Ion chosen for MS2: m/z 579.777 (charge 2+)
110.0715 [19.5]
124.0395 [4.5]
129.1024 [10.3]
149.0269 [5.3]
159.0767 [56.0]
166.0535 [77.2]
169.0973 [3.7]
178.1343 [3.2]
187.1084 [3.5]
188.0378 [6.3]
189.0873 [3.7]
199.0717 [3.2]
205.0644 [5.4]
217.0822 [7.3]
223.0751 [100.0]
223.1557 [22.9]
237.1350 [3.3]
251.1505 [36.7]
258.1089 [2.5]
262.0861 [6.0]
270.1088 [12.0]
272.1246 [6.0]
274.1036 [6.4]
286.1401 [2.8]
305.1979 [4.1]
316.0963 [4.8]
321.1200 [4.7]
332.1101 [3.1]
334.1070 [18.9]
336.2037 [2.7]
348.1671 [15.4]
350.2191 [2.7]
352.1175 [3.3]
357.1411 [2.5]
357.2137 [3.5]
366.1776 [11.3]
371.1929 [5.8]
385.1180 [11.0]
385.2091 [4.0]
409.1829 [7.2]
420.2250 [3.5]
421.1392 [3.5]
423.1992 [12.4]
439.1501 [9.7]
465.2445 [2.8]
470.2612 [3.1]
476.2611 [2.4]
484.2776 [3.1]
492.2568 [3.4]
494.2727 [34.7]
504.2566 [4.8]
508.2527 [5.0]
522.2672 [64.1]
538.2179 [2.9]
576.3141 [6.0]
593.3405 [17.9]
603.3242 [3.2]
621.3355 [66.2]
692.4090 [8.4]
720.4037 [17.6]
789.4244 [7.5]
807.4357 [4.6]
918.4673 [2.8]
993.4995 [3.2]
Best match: HLDGVVVSEGM(ox) 99%
Molecular formula: C48H79N13O18S
Theoretical neutral mass: 1157.5387 Da
Explained intensity: 84%
Protein: MYND-type domain-containing protein (bra-2, O01918)
Location: 49-59
Measured neutral mass: 1157.539 Da
Specificity: one end was not made by the enzyme
Peaks accounted for: 223.08 [y2], 166.05 [y1], 621.34 [b6], 522.27 [b5], 159.08 [y2-CH4SO], 251.15 [b2], 494.27 [a5], 223.16 [a2], 110.07 [imm H], 334.11 [y3-H2O], 593.34 [a6], 720.40 [b7], 348.17 [b3-H2O], 423.20 [b4], 366.18 [b3], 439.15 [y4], 692.41 [a7], 789.42 [b8-H2O], 217.08 [SE internal], 274.10 [SEG internal], 272.12 [DGV internal], 371.19 [DGVV internal], 205.06 [y2-H2O], 504.26 [b5-H2O], 807.44 [b8], 385.21 [LDGV internal], 189.09 [SE-CO internal], 169.10 [VS-H2O internal], 187.11 [VS internal], 421.14 [y4-H2O], 352.12 [y3], 993.50 [b10], 603.32 [b6-H2O], 199.07 [SE-H2O internal], 538.22 [y5], 286.14 [LDG internal], 918.47 [b9-H2O]

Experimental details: The sample comes from Caenorhabditis elegans. The sample: strain: syp-4::ha(ie29); gfp::cosa-1(meIs8); genotype: HA-tagged SYP-4, GFP-tagged COSA-1; material: meiotic nuclei from germline; time: young adult (48 hours after L1); medium: peptone-enriched nematode growth medium with E. coli OP50; treatment: bait: anti-HA antibody (SYP-4::HA); extract: anti-HA immunoprecipitation, in-gel digestion. The proteins were cleaved with chymotrypsin.